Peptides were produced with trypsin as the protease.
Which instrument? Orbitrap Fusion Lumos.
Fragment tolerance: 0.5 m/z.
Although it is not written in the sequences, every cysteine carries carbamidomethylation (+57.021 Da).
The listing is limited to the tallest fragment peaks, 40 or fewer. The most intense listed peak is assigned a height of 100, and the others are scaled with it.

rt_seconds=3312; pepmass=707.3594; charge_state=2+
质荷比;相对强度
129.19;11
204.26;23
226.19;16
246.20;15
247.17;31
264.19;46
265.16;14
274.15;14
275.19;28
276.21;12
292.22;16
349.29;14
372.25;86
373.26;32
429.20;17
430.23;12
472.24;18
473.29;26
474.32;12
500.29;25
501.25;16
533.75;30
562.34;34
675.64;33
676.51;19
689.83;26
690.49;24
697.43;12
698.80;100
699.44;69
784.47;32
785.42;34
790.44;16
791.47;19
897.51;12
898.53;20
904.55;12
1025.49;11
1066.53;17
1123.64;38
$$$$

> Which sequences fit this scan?
QYGPALSSHTPAGK - firm, 99%

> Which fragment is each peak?
204.26 → y2 +GK
275.19 → y3 +A
372.25 → y4 +P
473.29 → y5 +T
697.43 → y7 +SH
784.47 → y8 +S
897.51 → y9 +L
533.75 → y11++ +PA
292.22 → b2 +QY
129.19 → y1-H2O
274.15 → b2-H2O
429.20 → b4-NH3
500.29 → b5-NH3
1025.49 → b10-NH3
264.19 → a2
349.29 → b3 or y7++
698.80 → precursor-H2O++

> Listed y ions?
y2, y3, y4, y5, y7, y8, y9 and y11.

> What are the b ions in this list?
b2.